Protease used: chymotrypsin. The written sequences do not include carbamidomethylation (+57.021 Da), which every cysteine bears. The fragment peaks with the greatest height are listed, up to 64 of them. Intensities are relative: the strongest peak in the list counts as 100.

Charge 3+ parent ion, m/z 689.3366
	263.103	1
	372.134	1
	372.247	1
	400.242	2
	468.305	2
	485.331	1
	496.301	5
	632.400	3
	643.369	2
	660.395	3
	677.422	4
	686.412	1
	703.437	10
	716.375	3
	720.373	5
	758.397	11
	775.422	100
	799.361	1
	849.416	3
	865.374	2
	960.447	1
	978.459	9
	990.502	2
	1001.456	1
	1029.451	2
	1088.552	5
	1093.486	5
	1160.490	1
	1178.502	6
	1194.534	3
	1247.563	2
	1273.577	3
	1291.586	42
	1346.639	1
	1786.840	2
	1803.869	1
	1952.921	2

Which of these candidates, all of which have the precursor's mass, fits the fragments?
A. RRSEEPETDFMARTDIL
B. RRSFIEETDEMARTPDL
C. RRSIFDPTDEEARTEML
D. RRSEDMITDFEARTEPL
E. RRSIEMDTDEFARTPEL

RRSIFDPTDEEARTEML (C). Matching the b and y ions to the spectrum gives 2 for A, 2 for B, 12 for C, 1 for D and 1 for E.

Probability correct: 99%
Assignments:
775.422: b6
1291.586: y11
758.397: b6-NH3
978.459: y8
720.373: y6
496.301: b4-NH3
1088.552: b9
1093.486: y9
632.400: a5
660.395: b5
849.416: y7
1194.534: y10
1273.577: y11-H2O
643.369: b5-NH3
1786.840: b15-NH3
400.242: b3
263.103: int FD
960.447: y8-H2O
1346.639: b11
372.247: a3
1803.869: b15